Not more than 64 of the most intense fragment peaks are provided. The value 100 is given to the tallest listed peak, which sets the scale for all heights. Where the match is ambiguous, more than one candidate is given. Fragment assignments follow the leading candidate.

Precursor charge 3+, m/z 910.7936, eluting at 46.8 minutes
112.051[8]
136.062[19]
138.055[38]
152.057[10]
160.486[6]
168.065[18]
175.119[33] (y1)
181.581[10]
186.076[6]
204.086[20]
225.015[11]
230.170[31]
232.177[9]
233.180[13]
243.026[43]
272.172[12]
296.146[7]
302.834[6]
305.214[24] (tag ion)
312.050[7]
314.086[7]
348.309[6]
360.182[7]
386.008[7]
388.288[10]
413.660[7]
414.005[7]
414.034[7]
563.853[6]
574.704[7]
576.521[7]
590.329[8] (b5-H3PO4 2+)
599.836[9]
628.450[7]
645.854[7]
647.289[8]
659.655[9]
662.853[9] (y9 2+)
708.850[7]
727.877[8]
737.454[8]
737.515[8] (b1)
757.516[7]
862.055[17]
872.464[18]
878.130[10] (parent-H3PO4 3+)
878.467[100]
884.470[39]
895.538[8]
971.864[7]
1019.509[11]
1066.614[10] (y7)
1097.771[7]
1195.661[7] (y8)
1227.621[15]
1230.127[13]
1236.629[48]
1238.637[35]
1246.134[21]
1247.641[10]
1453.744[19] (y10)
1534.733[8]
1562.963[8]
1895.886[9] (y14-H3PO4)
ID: [TMTpro]-K[TMTpro]EES[Phospho]DEEETASK[TMTpro]AER
Confidence: 0.90
Modified residues: a TMTpro tag on the N-terminus, a TMTpro tag on K1, phosphorylation on S4 and a TMTpro tag on K12
Molecular formula: C92[13C]21H188N23[15N]6O45P
Calculated monoisotopic mass: 2729.3578 Da
Error: +0.4 ppm
Share of listed intensity explained: 15%
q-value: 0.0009
Residues whose order the peaks leave open: E2-D5, T9-E14

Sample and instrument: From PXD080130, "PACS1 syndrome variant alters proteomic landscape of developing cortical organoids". The specimen is from Homo sapiens. Conditions of this sample: material: cortical organoids. The digest was prepared with trypsin. The measurements used Orbitrap Fusion Lumos as the mass spectrometer and HCD for fragmentation.